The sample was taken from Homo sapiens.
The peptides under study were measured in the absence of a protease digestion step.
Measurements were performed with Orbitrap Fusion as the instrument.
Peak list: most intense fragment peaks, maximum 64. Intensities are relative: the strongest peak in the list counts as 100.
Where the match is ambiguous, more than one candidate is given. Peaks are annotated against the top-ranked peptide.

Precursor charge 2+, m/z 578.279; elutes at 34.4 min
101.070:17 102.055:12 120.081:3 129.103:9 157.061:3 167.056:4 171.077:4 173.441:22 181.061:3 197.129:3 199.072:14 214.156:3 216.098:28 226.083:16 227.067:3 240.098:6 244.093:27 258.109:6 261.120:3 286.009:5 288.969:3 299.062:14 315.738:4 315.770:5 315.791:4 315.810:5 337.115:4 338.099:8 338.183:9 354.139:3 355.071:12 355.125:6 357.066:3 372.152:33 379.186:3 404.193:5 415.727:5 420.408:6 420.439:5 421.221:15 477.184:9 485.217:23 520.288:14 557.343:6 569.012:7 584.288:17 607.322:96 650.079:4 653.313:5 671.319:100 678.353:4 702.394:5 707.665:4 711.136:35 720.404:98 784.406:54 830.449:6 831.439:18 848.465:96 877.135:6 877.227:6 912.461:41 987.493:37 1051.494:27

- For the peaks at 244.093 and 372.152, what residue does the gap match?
  The distance between the peaks is 128.059, which fits the residue mass of glutamine (Q), 128.059.

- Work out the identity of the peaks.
  338.183 (y2 +RY), 485.217 (y3 +M(ox)), 584.288 (y4 +V), 671.319 (y5 +S), 784.406 (y6 +L), 912.461 (y7 +Q), 244.093 (b2 +NE), 372.152 (b3 +Q), 421.221 (y3-CH4SO), 520.288 (y4-CH4SO), 607.322 (y5-CH4SO), 720.404 (y6-CH4SO), 848.465 (y7-CH4SO), 226.083 (b2-H2O), 227.067 (b2-NH3), 354.139 (b3-H2O), 355.125 (b3-NH3), 216.098 (a2), 101.070 (imm. Q), 102.055 (imm. E)

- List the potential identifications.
  NEQLSVM(ox)RY (prob. 99%)

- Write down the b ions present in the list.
  b2 and b3.